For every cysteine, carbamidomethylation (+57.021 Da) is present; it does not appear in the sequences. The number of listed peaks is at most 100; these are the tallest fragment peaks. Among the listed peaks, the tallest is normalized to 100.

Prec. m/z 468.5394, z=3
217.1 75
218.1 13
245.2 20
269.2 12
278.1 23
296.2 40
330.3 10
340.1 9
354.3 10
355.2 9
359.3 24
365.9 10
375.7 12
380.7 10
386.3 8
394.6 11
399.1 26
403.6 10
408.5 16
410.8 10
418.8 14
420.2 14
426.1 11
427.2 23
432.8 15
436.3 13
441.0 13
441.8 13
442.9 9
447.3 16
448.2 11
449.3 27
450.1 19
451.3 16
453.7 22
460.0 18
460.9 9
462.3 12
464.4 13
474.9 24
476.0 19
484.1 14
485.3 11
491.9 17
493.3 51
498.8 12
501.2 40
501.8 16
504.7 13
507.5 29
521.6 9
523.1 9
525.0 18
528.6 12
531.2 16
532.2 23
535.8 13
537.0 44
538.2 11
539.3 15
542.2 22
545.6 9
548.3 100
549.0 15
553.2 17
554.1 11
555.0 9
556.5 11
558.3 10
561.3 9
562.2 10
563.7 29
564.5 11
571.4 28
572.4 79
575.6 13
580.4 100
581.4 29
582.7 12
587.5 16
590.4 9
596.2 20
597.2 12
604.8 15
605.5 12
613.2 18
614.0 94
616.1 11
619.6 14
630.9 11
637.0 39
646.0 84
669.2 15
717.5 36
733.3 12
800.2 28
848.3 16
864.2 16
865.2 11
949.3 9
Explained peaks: y2 +MK 278.1, y4 +GN 449.3, y5 +M 580.4, y6 +H 717.5, y6 2+ 359.3, y7 +M 848.3, y8 2+ +H 493.3, y10 2+ +SA 572.4, y11 2+ +M[+15.9949] 646.0, b5 556.5, y5 isotope 581.4
Peptide: LM[+15.9949]SAHMHMGNMK
Probability correct: 80%
Also possible: LMSAHM[+15.9949]HMGNMK (10%); LMSAHMHM[+15.9949]GNMK (5%)
The peaks do not settle the modification site.
Precursor neutral mass: 1402.596 Da

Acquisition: The material is from Caenorhabditis elegans. Conditions of this sample: strain: N2; genotype: wild type; material: whole worms; time: young adult; extract: amyloid enrichment (water-recovered, NaCl-precipitated insoluble fraction). Cleaved with trypsin. Tandem mass spectra were obtained on Orbitrap Fusion Lumos by means of HCD fragmentation. Fragment m/z values are accurate only to about 0.5.